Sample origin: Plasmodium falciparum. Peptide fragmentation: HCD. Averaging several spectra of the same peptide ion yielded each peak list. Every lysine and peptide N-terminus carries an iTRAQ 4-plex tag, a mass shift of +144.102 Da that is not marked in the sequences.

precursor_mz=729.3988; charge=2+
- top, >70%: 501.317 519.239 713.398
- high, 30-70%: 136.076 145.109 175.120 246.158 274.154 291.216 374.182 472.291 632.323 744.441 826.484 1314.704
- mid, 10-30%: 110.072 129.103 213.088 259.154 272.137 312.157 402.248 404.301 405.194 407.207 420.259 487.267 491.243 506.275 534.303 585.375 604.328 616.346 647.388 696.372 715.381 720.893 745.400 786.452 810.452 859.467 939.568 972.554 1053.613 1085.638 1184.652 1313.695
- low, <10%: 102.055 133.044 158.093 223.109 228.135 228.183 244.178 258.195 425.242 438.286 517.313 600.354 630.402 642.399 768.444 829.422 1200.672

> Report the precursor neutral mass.
Evaluating 2 × (m/z − 1.00728) gives 1456.783 Da.

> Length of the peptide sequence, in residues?
It contains 11 residues.

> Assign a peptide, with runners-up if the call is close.
EMNIIPDVINR
Estimated probability: 99%
Could also be: none found

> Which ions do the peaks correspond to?
175.120 y1; 402.248 y3; 501.317 y4; 616.346 y5; 713.398 y6; 826.484 y7; 939.568 y8; 1053.613 y9; 1184.652 y10; 274.154 b1; 405.194 b2; 519.239 b3; 632.323 b4; 158.093 y1-17; 272.137 y2-17; 696.372 y6-17; 246.158 a1; 491.243 a3; 604.328 a4; 720.893 precursor-17^2; 213.088 int(PD); 228.135 int(NI); 312.157 int(PDV); 425.242 int(IPDV); 102.055 immonium E; 145.109 tag ion